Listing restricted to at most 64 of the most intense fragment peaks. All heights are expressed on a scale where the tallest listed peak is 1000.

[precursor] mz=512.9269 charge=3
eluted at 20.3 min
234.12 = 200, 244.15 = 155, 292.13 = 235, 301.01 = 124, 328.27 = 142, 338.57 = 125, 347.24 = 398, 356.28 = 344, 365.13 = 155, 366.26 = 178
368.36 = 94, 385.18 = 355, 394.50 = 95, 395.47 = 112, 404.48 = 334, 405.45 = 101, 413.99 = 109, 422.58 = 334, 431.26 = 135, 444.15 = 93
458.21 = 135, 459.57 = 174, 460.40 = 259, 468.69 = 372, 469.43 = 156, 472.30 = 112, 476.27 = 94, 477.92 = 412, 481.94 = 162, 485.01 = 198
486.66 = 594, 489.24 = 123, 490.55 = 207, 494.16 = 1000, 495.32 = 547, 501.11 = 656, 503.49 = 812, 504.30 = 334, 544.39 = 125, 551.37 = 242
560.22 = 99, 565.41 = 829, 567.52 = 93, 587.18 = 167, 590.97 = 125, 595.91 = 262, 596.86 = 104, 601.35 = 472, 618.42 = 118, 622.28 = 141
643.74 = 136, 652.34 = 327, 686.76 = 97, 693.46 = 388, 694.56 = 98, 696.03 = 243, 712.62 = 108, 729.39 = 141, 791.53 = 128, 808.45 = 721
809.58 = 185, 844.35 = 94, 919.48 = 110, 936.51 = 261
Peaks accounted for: 234.12 y_2, 347.24 y_3, 565.41 y_5, 693.46 y_6, 808.45 y_7, 936.51 y_8, 468.69 y_8^2, 385.18 b_3, 472.30 b_4, 601.35 b_5, 729.39 b_6, 365.13 b_6^2, 844.35 b_7, 422.58 b_7^2, 486.66 b_8^2, 595.91 b_10^2, 652.34 b_11^2, 696.03 b_12^2, 476.27 y_4-H2O, 477.92 b_8-H2O^2, 694.56 y_6 M+1, 809.58 y_7 M+1
Peptide matches:
1) [Carbamidomethyl]-KAQSEQDQAFLSK [tentative, 55%]
2) K[Carbamidomethyl]AQSEQDQAFLSK [speculative, 15%]
3) other [speculative, 30%]

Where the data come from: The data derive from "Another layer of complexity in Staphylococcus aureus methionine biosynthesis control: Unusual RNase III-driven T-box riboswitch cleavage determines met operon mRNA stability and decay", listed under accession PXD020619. Species of origin: Staphylococcus aureus subsp. aureus str. Newman. Experimental condition: strain: Newman; material: cells; medium: chemically defined medium without methionine; treatment: methionine addition after methionine deprivation; dose: 10 mM methionine; time: 240 min after methionine addition; method: Orbitrap Elite, label-free. enzyme=trypsin. Note that fragmentation was by CID. Fragment m/z values are accurate only to about 0.5.